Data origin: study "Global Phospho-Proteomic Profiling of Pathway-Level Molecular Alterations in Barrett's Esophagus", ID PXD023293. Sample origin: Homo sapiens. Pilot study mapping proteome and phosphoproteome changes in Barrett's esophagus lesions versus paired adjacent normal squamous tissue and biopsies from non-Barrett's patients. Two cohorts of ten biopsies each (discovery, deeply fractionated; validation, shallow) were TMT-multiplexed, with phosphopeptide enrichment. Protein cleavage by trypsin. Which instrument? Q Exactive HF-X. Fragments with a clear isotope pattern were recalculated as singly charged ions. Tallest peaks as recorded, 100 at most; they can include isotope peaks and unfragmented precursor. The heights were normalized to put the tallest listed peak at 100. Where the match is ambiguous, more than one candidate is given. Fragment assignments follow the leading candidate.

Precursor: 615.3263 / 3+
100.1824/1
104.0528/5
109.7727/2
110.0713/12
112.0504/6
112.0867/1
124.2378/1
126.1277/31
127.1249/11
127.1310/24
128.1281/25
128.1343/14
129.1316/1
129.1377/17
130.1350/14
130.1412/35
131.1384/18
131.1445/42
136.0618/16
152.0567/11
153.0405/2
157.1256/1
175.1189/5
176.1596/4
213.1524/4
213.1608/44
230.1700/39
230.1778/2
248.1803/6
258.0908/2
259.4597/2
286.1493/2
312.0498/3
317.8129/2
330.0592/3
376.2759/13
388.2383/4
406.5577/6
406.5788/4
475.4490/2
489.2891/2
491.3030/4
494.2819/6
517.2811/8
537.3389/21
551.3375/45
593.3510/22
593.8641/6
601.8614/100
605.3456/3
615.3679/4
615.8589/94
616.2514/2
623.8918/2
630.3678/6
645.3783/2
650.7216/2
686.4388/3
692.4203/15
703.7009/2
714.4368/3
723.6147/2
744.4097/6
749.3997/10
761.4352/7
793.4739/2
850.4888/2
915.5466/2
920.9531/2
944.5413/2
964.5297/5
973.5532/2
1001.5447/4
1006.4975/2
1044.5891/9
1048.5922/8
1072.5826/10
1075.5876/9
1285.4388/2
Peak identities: 104.0528 [imm M], 126.1277 [tag reporter], 127.1249 [tag reporter], 127.1310 [tag reporter], 128.1281 [tag reporter], 128.1343 [tag reporter], 129.1316 [tag reporter], 129.1377 [tag reporter], 130.1350 [tag reporter], 130.1412 [tag reporter], 131.1384 [tag reporter], 131.1445 [tag reporter], 230.1700 [tag ion], 376.2759 [y1], 491.3030 [y2], 494.2819 [b2], 593.3510 [b3], 605.3456 [y3], 692.4203 [b4], 749.3997 [y5], 793.4739 [b5], 850.4888 [b6], 964.5297 [b7]
First choice: [TMT6plex]-TYVVTGNMGSNDK[TMT6plex] [secure]
Error: +1.0 ppm; Matched intensity: 41%; Backbone bonds with an ion: 10 of 12; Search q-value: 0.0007; Protein: Desmoglein-1 (DSG1, Q02413); Organism: Homo sapiens; Neutral mass: 1842.957 Da; Order taken from the database: T1-Y2, G9-S10